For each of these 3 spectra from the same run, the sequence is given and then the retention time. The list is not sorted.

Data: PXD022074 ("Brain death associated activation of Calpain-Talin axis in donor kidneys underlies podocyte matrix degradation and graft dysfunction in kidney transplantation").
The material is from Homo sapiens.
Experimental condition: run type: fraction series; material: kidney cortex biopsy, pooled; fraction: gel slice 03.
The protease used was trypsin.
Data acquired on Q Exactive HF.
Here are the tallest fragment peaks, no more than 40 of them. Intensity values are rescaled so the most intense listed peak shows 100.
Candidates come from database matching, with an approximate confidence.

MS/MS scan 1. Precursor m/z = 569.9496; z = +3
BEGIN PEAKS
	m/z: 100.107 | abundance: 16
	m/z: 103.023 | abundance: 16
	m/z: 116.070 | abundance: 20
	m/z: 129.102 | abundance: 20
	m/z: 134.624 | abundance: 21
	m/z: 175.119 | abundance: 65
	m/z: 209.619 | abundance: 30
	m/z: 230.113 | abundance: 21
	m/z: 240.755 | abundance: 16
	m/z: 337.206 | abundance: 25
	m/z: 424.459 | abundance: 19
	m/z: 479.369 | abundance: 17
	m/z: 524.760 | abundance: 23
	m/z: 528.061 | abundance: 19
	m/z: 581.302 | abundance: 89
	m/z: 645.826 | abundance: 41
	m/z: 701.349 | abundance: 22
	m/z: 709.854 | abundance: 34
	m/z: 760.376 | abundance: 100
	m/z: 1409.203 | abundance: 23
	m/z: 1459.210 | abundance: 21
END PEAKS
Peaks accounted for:
m/z 175.119: y1
m/z 337.206: y5++
m/z 524.760: y8++
m/z 581.302: y9++
m/z 645.826: y10++
m/z 709.854: y11++
m/z 760.376: y12++
m/z 701.349: y11-NH3++
m/z 230.113: int(TQ)
Proposed sequence: STTQELMEDDRVKR
Match probability: 99%
Other contenders: -
RT (min): 29.2

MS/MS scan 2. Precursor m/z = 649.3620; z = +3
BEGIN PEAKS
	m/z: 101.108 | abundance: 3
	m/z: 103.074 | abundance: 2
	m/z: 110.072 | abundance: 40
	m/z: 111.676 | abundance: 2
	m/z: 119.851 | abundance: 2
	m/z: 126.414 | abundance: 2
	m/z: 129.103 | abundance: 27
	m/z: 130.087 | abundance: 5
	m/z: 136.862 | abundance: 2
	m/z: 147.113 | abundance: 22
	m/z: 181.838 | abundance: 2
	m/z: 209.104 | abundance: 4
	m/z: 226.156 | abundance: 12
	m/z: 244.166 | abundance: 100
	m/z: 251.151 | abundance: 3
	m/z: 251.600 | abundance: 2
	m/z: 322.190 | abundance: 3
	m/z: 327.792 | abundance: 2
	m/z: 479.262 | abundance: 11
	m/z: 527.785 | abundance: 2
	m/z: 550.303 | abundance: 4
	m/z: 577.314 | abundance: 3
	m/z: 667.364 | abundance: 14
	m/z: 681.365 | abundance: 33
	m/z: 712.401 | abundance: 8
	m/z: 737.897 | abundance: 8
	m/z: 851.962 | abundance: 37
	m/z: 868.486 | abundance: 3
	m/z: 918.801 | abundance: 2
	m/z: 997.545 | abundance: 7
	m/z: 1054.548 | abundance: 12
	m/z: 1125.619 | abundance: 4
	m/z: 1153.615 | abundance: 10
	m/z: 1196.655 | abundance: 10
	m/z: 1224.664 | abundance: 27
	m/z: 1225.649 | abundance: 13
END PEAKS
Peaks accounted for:
m/z 147.113: y1
m/z 244.166: y2
m/z 712.401: b6
m/z 868.486: b8
m/z 997.545: b9
m/z 1054.548: b10
m/z 527.785: b10++
m/z 1153.615: b11
m/z 577.314: b11++
m/z 1224.664: b12
m/z 681.365: b13++
m/z 737.897: b14++
m/z 851.962: b16++
m/z 129.103: y1-H2O
m/z 130.087: y1-NH3
m/z 226.156: y2-H2O
m/z 209.104: int(AH)
m/z 251.151: int(HI)
m/z 322.190: int(AHI)
m/z 479.262: int(HIID)
m/z 101.108: imm K
m/z 110.072: imm H
Proposed sequence: ALERLEGVEGVAHIIDPK
Match probability: 99%
Other contenders: -
RT (min): 52.5

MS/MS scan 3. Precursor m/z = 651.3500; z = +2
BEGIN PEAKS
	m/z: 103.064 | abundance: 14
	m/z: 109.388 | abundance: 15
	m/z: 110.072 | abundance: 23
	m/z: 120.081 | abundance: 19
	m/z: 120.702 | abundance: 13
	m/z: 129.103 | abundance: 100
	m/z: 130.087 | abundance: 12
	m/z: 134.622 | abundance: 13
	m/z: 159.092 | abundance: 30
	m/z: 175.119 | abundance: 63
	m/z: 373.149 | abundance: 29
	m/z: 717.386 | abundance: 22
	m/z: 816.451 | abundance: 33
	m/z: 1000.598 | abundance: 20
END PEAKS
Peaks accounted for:
m/z 175.119: y1
m/z 717.386: y6
m/z 816.451: y7
m/z 373.149: b3
m/z 159.092: imm W
Proposed sequence: WDAIVAEVKDR
Match probability: 90%
Other contenders: -
RT (min): 42.6